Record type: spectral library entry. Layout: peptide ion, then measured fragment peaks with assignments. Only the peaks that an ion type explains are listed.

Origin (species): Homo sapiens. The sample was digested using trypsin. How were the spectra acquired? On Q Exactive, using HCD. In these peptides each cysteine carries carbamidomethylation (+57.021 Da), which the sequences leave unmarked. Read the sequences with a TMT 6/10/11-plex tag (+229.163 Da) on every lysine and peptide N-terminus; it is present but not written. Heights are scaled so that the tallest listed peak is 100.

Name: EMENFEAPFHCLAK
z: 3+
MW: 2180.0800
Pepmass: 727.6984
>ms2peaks
120.081  40% F immonium; 230.170  82% intact tag; 298.097  18% HC internal; 359.213  19% b1
376.276  100% y1; 429.246  34% y5 2+; 447.313  67% y2; 490.254  22% b2
551.307  11% y7 2+; 560.397  66% y3; 619.296  32% b3; 720.428  98% y4
733.338  76% b4; 852.408  20% a5; 857.487  26% y5; 880.406  47% b5
981.456  19% a6; 1004.555  12% y6; 1009.449  72% b6; 1080.486  74% b7
1101.606  15% y7; 1324.605  17% b9
//
Reliability: 99%

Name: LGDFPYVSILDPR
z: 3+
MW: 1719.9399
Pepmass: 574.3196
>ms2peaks
120.081  7% F immonium; 158.092  2% y1-NH3; 173.128  6% SI-CO internal; 175.119  19% y1
201.123  2% SI internal; 230.170  4% intact tag; 233.128  4% PY-CO internal; 254.161  3% y2-H2O
255.145  7% y2-NH3; 261.123  2% PY internal; 272.171  100% y2; 315.259  2% a1
343.254  3% b1; 400.275  2% b2; 500.282  2% y4; 515.302  53% b3
613.366  1% y5; 634.375  8% a4; 662.371  50% b4; 700.397  7% y6
759.422  5% b5; 799.466  2% y7; 894.492  8% a6; 922.485  9% b6
1090.578  2% b8-H2O
//
Reliability: 99%

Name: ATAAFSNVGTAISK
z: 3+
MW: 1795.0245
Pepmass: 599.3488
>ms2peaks
120.081  43% F immonium; 202.082  8% SN internal; 230.170  27% intact tag; 301.207  8% b1
376.276  42% y1; 402.255  9% b2; 445.296  5% a3; 463.307  93% y2
473.292  31% b3; 516.334  6% a4; 544.329  100% b4; 576.392  50% y3
647.429  19% y4; 663.404  7% a5; 691.397  43% b5; 748.475  7% y5
760.419  23% b6-H2O; 778.430  27% b6; 787.488  15% y6-H2O; 805.497  22% y6
864.478  8% a7; 874.461  11% b7-H2O; 892.472  49% b7; 991.547  4% b8
//
Reliability: 99%

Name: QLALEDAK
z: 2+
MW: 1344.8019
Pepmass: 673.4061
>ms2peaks
230.170  100% intact tag; 330.234  16% a1; 358.229  37% b1; 376.276  32% y1
443.318  6% a2; 447.313  42% y2; 471.313  20% b2; 542.351  25% b3
562.339  11% y3; 655.435  8% b4; 691.383  11% y4; 784.476  9% b5
804.468  12% y5; 875.507  10% y6; 899.502  23% b6; 970.540  3% b7
988.586  12% y7
//
Reliability: 99%

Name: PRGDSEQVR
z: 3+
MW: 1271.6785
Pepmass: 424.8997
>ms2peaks
158.092  30% y1-NH3; 175.119  100% y1; 230.170  91% intact tag; 274.187  14% y2
328.191  61% b4 2+; 371.705  11% b5 2+; 385.221  12% y3-NH3; 402.246  48% y3
436.226  82% b6 2+; 466.297  11% b2-NH3; 500.256  36% b7 2+; 531.289  28% y4
618.322  58% y5; 638.350  15% b4-NH3; 871.448  11% b6
//
Reliability: 99%

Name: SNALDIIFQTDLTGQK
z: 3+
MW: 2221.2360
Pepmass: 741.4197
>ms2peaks
120.081  19% F immonium; 201.124  2% LD-CO internal; 212.103  2% QT-H2O internal; 229.118  3% LD internal
230.113  2% QT internal; 230.170  15% intact tag; 276.134  10% FQ internal; 317.202  2% b1
327.130  3% QTD-H2O internal; 330.166  2% TDL internal; 345.141  2% QTD internal; 376.276  20% y1
431.245  4% b2; 474.288  3% a3; 487.308  3% y2-NH3; 502.283  14% b3
504.334  9% y2; 544.329  2% y3-NH3; 561.356  35% y3; 615.367  8% b4
662.404  27% y4; 730.394  100% b5; 775.488  10% y5; 815.483  3% a6
843.478  52% b6; 890.515  8% y6; 928.568  2% a7; 956.562  28% b7
991.562  8% y7; 1102.604  2% y8-NH3; 1103.629  6% b8; 1119.621  2% y8
1266.692  2% y9
//
Reliability: 99%